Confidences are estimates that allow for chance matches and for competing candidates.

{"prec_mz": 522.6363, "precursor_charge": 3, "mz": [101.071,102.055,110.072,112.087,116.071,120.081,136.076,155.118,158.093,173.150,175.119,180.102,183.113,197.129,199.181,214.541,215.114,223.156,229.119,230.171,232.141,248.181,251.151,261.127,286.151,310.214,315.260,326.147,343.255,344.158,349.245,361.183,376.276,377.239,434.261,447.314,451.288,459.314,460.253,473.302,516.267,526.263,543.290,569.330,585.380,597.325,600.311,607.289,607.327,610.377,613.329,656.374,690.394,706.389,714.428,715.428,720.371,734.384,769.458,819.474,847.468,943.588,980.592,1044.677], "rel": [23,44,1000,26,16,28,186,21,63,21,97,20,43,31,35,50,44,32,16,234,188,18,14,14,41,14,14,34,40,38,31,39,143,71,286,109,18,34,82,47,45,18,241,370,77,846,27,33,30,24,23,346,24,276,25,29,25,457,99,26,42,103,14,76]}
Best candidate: (+229.16)-IEIEQNYAK(+229.16) 0.90
Formula: C65[13C]8H118N14[15N]2O21 | Monoisotopic mass: 1564.8867 Da | Bonds covered: 6 of 8 | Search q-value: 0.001 | Protein's organism: Homo sapiens | Observed mass: 1564.887 Da | Stretches of unproven order: E2-I3, Q5-N6
Peak assignments: imm Q 101.071, imm E 102.055, imm Y 136.076, cleaved tag 230.171, a1 315.260, b1 343.255, y1 376.276, y2 447.314, b3 585.380, y3 610.377, b4 714.428

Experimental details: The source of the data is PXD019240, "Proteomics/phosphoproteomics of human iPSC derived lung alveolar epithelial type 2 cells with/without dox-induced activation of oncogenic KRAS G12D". The sample comes from Homo sapiens. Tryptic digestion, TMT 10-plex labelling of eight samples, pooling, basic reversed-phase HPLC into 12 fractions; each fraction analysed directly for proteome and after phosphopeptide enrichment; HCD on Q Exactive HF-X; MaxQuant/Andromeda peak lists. Conditions of this sample: strain: iPSC line with NKX2-1 GFP and SFTPC tdTomato reporters; material: iPSC-derived alveolar epithelial type 2 cells; genotype: doxycycline-inducible KRAS G12D in AAVS1; extract: whole proteome; tmt mix: doxycycline vs vehicle. The digest was prepared with trypsin. MS used: Q Exactive HF-X. Note that fragments of known charge are reported as if singly charged.